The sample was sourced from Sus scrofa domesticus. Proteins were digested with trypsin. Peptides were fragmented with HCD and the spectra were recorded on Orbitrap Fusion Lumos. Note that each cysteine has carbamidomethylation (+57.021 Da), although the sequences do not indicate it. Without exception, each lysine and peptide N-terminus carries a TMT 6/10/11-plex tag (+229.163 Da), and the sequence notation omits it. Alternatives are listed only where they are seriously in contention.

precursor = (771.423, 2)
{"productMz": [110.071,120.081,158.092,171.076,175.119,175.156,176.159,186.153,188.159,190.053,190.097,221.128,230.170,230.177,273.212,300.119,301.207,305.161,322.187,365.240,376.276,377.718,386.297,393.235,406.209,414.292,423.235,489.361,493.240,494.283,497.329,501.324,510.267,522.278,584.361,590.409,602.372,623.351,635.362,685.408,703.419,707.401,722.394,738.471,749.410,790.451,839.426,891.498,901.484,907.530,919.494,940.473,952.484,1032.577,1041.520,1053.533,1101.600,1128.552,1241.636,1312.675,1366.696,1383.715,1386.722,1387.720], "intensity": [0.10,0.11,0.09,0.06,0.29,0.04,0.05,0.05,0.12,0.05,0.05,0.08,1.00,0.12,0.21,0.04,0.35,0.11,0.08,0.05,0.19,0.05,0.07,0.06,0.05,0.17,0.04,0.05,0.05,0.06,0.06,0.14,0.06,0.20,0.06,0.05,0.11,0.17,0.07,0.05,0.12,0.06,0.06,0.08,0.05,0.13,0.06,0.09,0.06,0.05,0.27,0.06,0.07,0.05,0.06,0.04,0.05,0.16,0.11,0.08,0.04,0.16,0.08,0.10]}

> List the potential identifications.
  ALSTTSELSTFR - confident, 99%

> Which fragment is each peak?
imm. F	120.08
y1-NH3	158.09
y1	175.12
tag ion	230.17
a1	273.21
b1	301.21
y2-NH3	305.16
y2	322.19
a2	386.30
y3-NH3	406.21
b2	414.29
y3	423.24
y4-NH3	493.24
b3	501.32
y4	510.27
b4-H2O	584.36
b4	602.37
y5	623.35
b5-H2O	685.41
b5	703.42
b6	790.45
y7	839.43
a7	891.50
b7-H2O	901.48
b7	919.49
y8	940.47
b8	1032.58
y9	1041.52
b9-H2O	1101.60
y10	1128.55
y11	1241.64